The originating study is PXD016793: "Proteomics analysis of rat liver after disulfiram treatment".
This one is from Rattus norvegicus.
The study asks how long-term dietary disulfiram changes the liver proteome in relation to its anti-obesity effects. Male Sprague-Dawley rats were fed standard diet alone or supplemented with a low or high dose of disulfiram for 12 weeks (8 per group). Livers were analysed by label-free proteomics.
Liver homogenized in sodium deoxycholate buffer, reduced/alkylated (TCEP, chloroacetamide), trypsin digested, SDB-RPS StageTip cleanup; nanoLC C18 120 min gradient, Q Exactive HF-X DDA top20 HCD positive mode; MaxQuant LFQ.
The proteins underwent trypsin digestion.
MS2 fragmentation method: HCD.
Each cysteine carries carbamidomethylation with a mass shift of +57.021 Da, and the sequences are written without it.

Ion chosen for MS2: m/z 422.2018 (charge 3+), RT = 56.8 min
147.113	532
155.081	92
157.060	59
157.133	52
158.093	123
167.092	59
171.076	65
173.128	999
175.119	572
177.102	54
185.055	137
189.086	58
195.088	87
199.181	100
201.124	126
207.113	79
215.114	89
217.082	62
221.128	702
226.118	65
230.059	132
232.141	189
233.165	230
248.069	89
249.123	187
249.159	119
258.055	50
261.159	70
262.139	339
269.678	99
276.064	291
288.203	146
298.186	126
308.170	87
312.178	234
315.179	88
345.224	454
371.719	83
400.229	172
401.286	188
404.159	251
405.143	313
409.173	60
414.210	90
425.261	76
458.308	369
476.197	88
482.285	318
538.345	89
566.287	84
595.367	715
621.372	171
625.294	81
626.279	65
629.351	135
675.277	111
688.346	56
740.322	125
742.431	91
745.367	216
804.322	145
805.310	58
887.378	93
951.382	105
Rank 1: SIIFEEHM(ox)DK (near certain, 99%)
Chemical formula: C55H85N13O19S
Monoisotopic mass: 1263.5805 Da
Error: +2.4 ppm
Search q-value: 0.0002
Source protein: 3-hydroxyisobutyryl-CoA hydrolase, mitochondrial (Hibch, Q5XIE6)
Observed mass: 1263.584 Da
Ions assigned: y1 at 147.113; a2 at 173.128; b2 at 201.124; y2 at 262.139; y3 at 409.173; y7^2 at 476.197; y5 at 675.277; y6-64 at 740.322; y6 at 804.322; y7 at 951.382
Looks chimeric with: TFGHLLR (2+, m/z 422.25): y1 at 175.119; b2 at 249.123; y2 at 288.203; y3 at 401.286; y4 at 538.345; y5 at 595.367; y6 at 742.431